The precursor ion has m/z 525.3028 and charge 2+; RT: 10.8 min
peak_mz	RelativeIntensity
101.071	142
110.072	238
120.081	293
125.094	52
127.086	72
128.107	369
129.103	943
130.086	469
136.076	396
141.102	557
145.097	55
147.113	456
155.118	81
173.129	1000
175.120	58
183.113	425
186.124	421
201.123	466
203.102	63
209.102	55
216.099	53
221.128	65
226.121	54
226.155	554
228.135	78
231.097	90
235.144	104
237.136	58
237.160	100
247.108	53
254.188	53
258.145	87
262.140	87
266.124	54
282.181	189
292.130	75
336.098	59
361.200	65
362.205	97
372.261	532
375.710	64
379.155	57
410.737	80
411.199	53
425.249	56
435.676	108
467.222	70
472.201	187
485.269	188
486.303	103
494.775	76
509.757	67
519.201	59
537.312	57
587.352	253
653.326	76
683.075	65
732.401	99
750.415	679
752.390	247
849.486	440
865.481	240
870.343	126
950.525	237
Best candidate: VTVYTNPKK
Conf.: 99%
Next best: none found
Mods: none
Formula: C48H80N12O14
Intensity explained: 59%
Bonds covered: 7 of 8
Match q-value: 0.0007
Source protein: Leukocyte cell-derived chemotaxin-2 isoform X1 (LOC106604583, A0A1S3RSY3)
Protein positions: 124-132
Order not shown by the fragments: P7-K8
Peak identities:
173.129	a2
129.103	y1-H2O
750.415	y6
226.155	internal PK
372.261	y3
130.086	y1-NH3
201.123	b2
147.113	y1
849.486	y7
183.113	b2-H2O
136.076	Imm-Y
587.352	y5
950.525	y8
282.181	b3-H2O
235.144	y4-NH3++
486.303	y4
732.401	y6-H2O
375.710	y6++
425.249	y7++
216.099	internal TN

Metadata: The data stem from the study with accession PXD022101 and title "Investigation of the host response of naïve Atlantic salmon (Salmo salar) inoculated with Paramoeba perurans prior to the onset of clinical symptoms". Origin (species): Salmo salar. Serum diluted in Tris/SDS buffer, reduced with DTT, FASP clean-up, iodoacetamide alkylation, trypsin digestion, C18 StageTip desalting; 60 min C18 nanoLC gradient, Q Exactive data-dependent top-12 HCD, label-free. Conditions of this sample: material: blood serum. The proteins underwent trypsin digestion. Spectra from Q Exactive, fragmentation method HCD.